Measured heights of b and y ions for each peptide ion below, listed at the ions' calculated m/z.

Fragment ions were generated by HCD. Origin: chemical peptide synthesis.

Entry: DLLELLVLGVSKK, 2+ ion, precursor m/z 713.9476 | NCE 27
147.1128   39 <y1>
229.1183   100 <b2>
275.2078   7 <y2>
342.2024   65 <b3>
362.2398   34 <y3>
461.3082   9 <y4>
471.2449   74 <b4>
518.3297   73 <y5>
543.3501   22 <y10 2+>
584.3290   61 <b5>
599.8921   86 <y11 2+>
631.4138   58 <y6>
697.4131   42 <b6>
730.4822   68 <y7>
796.4815   30 <b7>
843.5662   72 <y8>
1085.6929   54 <y10>
1198.7770   17 <y11>

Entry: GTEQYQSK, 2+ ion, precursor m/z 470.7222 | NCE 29
147.1128   26 <y1>
159.0764   54 <b2>
234.1448   81 <y2>
288.1190   5 <b3>
327.1663   5 <y5 2+>
362.2034   34 <y3>
391.6876   4 <y6 2+>
416.1776   4 <b4>
442.2114   4 <y7 2+>
525.2667   99 <y4>
579.2409   2 <b5>
653.3253   71 <y5>
782.3679   100 <y6>

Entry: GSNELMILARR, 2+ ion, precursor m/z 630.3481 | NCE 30
145.0608   3 <b2>
175.1190   100 <y1>
259.1037   12 <b3>
331.2201   4 <y2>
380.2365   5 <y6 2+>
388.1463   42 <b4>
402.2572   12 <y3>
436.7786   74 <y7 2+>
501.2303   19 <b5>
501.2999   5 <y8 2+>
515.3412   15 <y4>
558.3214   26 <y9 2+>
601.8373   15 <y10 2+>
628.4253   23 <y5>
632.2708   17 <b6>
759.4658   34 <y6>
872.5499   16 <y7>
1085.5771   56 <b10>

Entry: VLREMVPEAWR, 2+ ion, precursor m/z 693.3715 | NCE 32
175.1190   100 <y1>
213.1598   7 <b2>
361.1983   9 <y2>
369.2609   13 <b3>
432.2354   35 <y3>
587.2953   11 <y9 2+>
629.3439   8 <b5>
643.8373   5 <y10 2+>
658.3307   46 <y5>
728.4124   32 <b6>
757.3992   12 <y6>
888.4396   17 <y7>
954.5077   44 <b8>
1017.4822   39 <y8>
1025.5448   28 <b9>
1211.6241   23 <b10>

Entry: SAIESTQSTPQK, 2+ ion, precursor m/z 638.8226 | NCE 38
147.1128   4 <y1>
159.0764   17 <b2>
272.1605   12 <b3>
275.1714   6 <y2>
344.6848   1 <y6 2+>
372.2242   100 <y3>
401.2031   4 <b4>
473.2718   12 <y4>
560.3038   12 <y5>
688.3624   5 <y6>
789.4101   8 <y7>
876.4421   20 <y8>
1005.4847   17 <y9>
1118.5688   2 <y10>

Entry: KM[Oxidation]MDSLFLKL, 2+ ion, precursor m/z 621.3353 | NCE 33
132.1019   4 <y1>
260.1969   100 <y2>
276.1376   8 <b2>
373.2809   16 <y3>
407.1781   4 <b3>
520.3494   9 <y4>
522.2051   12 <b4>
555.7880   1 <b9 2+>
557.2878   1 <y9 2+>
609.2371   9 <b5>
633.4334   2 <y5>
720.4655   7 <y6>
722.3212   49 <b6>
835.4924   5 <y7>
869.3896   61 <b7>
966.5328   17 <y8>
982.4736   43 <b8>
1110.5686   1 <b9>
1113.5682   11 <y9>

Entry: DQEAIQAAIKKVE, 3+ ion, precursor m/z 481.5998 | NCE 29
148.0604   8 <y1>
244.0928   43 <b2>
247.1288   6 <y2>
308.7050   1 <y5 2+>
344.2236   3 <y6 2+>
373.1354   9 <b3>
375.2238   7 <y3>
379.7422   8 <y7 2+>
443.7715   35 <y8 2+>
500.3135   42 <y9 2+>
503.3188   8 <y4>
535.8320   63 <y10 2+>
557.2566   1 <b5>
600.3533   100 <y11 2+>
616.4028   7 <y5>
648.3695   1 <b12 2+>
687.4399   11 <y6>
758.4771   15 <y7>
886.5356   7 <y8>
999.6197   1 <y9>

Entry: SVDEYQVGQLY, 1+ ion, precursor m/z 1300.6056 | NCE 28
182.0812   4 <y1>
187.1077   9 <b2>
295.1652   8 <y2>
302.1347   18 <b3>
431.1772   57 <b4>
480.2453   8 <y4>
579.3137   19 <y5>
594.2406   54 <b5>
707.3723   19 <y6>
722.2991   89 <b6>
821.3676   100 <b7>
870.4356   10 <y7>
878.3890   25 <b8>
1006.4476   47 <b9>
1119.5317   49 <b10>

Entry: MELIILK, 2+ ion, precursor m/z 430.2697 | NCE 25
147.1128   13 <y1>
260.1969   21 <y2>
261.0904   58 <b2>
300.2282   1 <y5 2+>
373.2809   19 <y3>
374.1744   13 <b3>
486.3650   21 <y4>
487.2585   8 <b4>
599.4490   100 <y5>
600.3425   3 <b5>
728.4916   84 <y6>

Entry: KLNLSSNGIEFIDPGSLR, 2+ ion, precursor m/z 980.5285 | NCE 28
175.1190   2 <y1>
242.1863   1 <b2>
288.2030   1 <y2>
356.2292   2 <b3>
432.2565   1 <y4>
469.3133   3 <b4>
529.3093   100 <y5>
556.3453   3 <b5>
643.3774   2 <b6>
644.3362   9 <y6>
757.4203   5 <y7>
814.4418   1 <b8>
859.9390   1 <y16 2+>
904.4887   6 <y8>
916.4811   2 <y17 2+>
927.5258   6 <b9>
1033.5312   7 <y9>
1056.5684   5 <b10>
1146.6154   2 <y10>
1203.6368   7 <y11>
1316.7208   4 <b12>
1317.6797   5 <y12>
1404.7118   4 <y13>
1431.7478   30 <b13>
1491.7438   5 <y14>
1604.8279   1 <y15>

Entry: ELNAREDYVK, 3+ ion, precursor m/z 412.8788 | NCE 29
147.1128   76 <y1>
243.1339   1 <b2>
246.1812   21 <y2>
405.2112   18 <y6 2+>
409.2445   21 <y3>
440.7298   52 <y7 2+>
497.7513   100 <y8 2+>
524.2715   6 <y4>
554.2933   9 <y9 2+>
653.3141   7 <y5>
828.3846   1 <b7>